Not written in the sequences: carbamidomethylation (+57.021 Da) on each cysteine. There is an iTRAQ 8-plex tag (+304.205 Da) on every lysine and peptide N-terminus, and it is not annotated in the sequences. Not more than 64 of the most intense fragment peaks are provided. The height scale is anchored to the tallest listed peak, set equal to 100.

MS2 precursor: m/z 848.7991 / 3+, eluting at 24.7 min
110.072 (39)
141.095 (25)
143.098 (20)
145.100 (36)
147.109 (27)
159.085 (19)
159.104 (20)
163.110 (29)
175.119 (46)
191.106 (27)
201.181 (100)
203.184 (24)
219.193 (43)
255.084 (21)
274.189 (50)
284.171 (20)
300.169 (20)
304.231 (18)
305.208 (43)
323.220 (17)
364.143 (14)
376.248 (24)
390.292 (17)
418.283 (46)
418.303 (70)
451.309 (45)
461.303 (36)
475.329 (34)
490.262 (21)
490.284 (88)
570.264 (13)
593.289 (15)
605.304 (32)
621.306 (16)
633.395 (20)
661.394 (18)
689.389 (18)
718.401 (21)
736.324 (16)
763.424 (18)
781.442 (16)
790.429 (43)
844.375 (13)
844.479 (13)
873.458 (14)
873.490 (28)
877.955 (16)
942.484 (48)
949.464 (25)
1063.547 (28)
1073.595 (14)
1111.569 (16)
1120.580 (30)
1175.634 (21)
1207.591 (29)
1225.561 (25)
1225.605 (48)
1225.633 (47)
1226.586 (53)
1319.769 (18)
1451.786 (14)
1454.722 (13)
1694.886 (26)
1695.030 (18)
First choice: LGWEPKPGESHLDAMLR
Match confidence: 99%
Alternatives: n/a
Chemical formula: C100[13C]14H182N30[15N]2O31S | Share of listed intensity explained: 30% | Backbone bonds with an ion: 9 of 16 | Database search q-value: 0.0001 | Precursor neutral mass: 2543.375 Da
Marked peaks:
110.072: H immonium
175.119: y(1)
418.303: b(1)
490.284: y(4)
605.304: y(5)
633.395: a(3)
661.394: b(3)
718.401: y(6)
790.429: b(4)
942.484: y(8)
1120.580: b(15)-17^2
1207.591: y(11)-18
1225.605: y(11)
1319.769: b(6)

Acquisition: Sample organism: Arachis hypogaea. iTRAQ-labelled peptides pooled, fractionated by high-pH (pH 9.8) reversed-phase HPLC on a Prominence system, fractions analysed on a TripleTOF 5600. Sample conditions: run type: fraction series; material: shell; extract: high-pH reversed-phase peptide fraction; itraq channels: mixed treatment conditions. Enzymatic digestion was performed using trypsin. The spectra were recorded on TripleTOF 5600.